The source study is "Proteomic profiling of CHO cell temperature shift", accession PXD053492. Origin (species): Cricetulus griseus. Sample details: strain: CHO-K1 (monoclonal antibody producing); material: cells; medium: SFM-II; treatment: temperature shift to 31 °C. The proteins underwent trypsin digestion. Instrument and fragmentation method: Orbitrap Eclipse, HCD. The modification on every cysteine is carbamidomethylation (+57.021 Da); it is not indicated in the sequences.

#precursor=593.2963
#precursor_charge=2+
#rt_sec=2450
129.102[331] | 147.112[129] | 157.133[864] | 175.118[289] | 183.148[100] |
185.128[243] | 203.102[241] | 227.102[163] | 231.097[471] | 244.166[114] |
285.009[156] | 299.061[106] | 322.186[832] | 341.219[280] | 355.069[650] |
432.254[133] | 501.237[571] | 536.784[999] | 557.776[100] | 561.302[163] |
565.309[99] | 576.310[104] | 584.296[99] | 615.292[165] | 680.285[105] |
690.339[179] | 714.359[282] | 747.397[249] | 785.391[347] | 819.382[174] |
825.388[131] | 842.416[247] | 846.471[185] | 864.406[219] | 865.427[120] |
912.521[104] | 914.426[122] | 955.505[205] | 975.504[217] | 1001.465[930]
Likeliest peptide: AISEGYKDFR [secure]
Modified residues: none; Theoretical neutral mass: 1184.5826 Da; Error: -3.8 ppm; Measured neutral mass: 1184.578 Da; Residues the ladder does not order: G5-Y6, K7-D8
Fragment annotation:
m/z 157.133: a2
m/z 175.118: y1
m/z 185.128: b2
m/z 244.166: a3
m/z 322.186: y2
m/z 501.237: y8^2+
m/z 557.776: y9^2+
m/z 565.309: y4
m/z 584.296: precursor-18^2+
m/z 785.391: y6
m/z 864.406: b8
m/z 914.426: y7
m/z 1001.465: y8
Further peaks fit a co-eluting peptide: TEIQVNCPPK [z=2] - y1 147.112, b2 231.097, y3 341.219, y5 615.292, y6 714.359, y7 842.416, y8 955.505